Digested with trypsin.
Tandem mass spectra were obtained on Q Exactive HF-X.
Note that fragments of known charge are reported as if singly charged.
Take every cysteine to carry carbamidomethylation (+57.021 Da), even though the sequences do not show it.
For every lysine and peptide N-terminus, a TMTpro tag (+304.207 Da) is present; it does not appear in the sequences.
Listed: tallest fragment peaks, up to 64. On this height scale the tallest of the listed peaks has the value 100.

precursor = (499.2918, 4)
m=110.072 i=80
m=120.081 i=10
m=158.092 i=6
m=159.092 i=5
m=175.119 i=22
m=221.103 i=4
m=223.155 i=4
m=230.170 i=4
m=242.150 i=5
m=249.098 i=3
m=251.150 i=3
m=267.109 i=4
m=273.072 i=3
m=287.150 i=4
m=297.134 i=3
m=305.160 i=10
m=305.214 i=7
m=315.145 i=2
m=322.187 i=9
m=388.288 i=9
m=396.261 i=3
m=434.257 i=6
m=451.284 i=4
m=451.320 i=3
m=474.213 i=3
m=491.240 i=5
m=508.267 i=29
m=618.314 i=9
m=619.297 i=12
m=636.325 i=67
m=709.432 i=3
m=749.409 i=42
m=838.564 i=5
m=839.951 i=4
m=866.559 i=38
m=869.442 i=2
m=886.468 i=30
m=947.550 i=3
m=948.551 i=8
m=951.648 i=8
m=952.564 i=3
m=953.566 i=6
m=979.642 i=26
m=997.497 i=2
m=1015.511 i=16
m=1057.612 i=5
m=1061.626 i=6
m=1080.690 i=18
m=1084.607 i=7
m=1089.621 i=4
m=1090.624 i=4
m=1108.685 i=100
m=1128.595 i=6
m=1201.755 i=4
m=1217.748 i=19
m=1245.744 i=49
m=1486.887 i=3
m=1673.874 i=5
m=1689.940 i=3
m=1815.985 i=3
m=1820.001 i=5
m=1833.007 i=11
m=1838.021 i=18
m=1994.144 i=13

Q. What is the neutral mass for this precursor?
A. 1993.138 Da, found by subtracting 1.00728 from the m/z and multiplying the difference by 4.

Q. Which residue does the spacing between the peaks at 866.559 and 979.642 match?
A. The spacing comes out at 113.083. That corresponds to leucine or isoleucine (L/I), residue mass 113.084.

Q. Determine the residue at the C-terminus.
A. Arginine, R.

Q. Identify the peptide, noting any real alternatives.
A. EKIEHIQWFR (confident, 99%)

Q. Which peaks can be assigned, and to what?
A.
110.07	immonium H
120.08	immonium F
158.09	y1-NH3
159.09	immonium W
175.12	y1
223.16	internal HI-CO
242.15	internal IQ
249.10	internal EH-H2O
251.15	internal HI
267.11	internal EH
287.15	internal QW-CO
305.16	y2-NH3
305.21	tag ion
315.15	internal QW
322.19	y2
434.26	b1
491.24	y3-NH3
508.27	y3
618.31	y4-H2O
619.30	y4-NH3
636.33	y4
749.41	y5
838.56	a2
866.56	b2
869.44	y6-NH3
886.47	y6
951.65	a3
979.64	b3
997.50	y7-H2O
1015.51	y7
1080.69	a4
1108.69	b4
1128.60	y8
1217.75	a5
1245.74	b5
1486.89	b7
1994.14	parent

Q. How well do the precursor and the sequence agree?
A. Error in ppm: -0.7 (calculated m/z 499.2921).

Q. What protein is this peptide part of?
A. Small ribosomal subunit protein mS31 (MRPS31, A0A9F2NGK8), residues 328 to 337.

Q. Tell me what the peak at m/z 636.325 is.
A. m/z 636.325 is assigned as y4, that is, the last 4 residues (QWFR), charge 1+.

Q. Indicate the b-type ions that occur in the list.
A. b1, b2, b3, b4, b5 and b7.